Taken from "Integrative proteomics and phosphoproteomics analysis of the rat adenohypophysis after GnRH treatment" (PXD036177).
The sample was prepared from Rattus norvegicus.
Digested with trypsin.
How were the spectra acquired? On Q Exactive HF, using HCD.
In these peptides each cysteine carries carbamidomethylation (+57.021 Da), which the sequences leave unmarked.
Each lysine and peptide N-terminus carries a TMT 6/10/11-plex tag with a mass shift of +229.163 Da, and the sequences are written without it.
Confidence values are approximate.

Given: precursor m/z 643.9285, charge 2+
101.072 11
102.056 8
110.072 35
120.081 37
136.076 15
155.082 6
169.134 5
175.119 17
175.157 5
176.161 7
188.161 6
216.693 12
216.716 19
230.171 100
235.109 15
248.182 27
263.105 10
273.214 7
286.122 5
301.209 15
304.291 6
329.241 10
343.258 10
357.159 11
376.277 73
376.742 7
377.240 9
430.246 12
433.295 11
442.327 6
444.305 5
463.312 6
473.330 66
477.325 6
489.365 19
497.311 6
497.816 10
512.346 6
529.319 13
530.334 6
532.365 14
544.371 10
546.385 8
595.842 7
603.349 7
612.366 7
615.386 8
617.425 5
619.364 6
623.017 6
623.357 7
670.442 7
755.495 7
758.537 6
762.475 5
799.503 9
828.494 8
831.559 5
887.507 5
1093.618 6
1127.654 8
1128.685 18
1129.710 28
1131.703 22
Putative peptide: AEVLLGVK
Match probability: 95%
Alternative assignments: none in contention
Modified residues: only the fixed ones
Elemental formula: C54[13C]8H109N11[15N]2O15
Precursor mass error: +3.8 ppm
Matched intensity: 29%
Backbone bonds with an ion: 5 of 7
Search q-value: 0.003
Protein: Thrombospondin type-1 domain-containing protein 7A (Thsd7a, F1MA97)
Residues: 968-975
Taxon: Rattus norvegicus
Observed mass: 1285.842 Da
Order taken from the database: G6-V7
Ion assignments: 102.06: E immonium; 230.17: whole tag; 273.21: a1; 301.21: b1; 376.28: y1; 430.25: b2; 529.32: b3; 532.37: y3; 755.50: b5; 758.54: y5